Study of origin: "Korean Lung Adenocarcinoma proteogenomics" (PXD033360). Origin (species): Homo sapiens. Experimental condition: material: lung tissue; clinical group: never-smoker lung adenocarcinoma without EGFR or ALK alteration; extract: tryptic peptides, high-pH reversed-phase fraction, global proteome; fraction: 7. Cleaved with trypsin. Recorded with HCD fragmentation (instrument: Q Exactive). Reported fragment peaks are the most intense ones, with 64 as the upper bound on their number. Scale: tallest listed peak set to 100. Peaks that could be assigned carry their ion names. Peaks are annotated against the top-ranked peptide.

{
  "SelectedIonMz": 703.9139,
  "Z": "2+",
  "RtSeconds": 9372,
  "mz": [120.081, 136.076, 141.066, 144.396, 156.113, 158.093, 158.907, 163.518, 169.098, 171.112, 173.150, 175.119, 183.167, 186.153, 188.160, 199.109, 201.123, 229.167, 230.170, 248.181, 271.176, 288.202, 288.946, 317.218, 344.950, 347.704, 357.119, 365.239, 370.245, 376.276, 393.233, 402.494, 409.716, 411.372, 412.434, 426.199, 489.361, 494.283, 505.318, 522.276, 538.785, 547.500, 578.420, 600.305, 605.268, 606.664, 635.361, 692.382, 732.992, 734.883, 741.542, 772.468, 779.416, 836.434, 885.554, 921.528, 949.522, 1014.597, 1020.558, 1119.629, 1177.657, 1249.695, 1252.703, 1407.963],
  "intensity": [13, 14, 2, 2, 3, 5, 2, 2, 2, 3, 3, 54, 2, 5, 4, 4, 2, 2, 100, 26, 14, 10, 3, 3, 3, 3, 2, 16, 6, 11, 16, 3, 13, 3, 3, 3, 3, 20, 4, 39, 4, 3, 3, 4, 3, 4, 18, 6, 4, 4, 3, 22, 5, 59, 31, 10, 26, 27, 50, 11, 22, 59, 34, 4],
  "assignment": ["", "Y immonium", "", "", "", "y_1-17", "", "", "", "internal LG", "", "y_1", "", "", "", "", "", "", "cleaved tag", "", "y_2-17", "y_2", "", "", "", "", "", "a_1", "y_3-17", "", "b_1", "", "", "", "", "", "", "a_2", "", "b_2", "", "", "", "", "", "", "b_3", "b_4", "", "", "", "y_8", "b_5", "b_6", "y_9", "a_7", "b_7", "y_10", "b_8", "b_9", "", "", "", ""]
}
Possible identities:
- (+229.16)-YELGSGLAVLR (99%)
Modified residues: a TMT 6/10/11-plex tag on the N-terminus
Calculated mass: 1405.8132 Da
Intensity explained: 67%
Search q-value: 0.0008
From protein: Basement membrane-specific heparan sulfate proteoglycan core protein (HSPG2, P98160)
Residues: 3993-4003
Organism: Homo sapiens
Precursor neutral mass: 1405.813 Da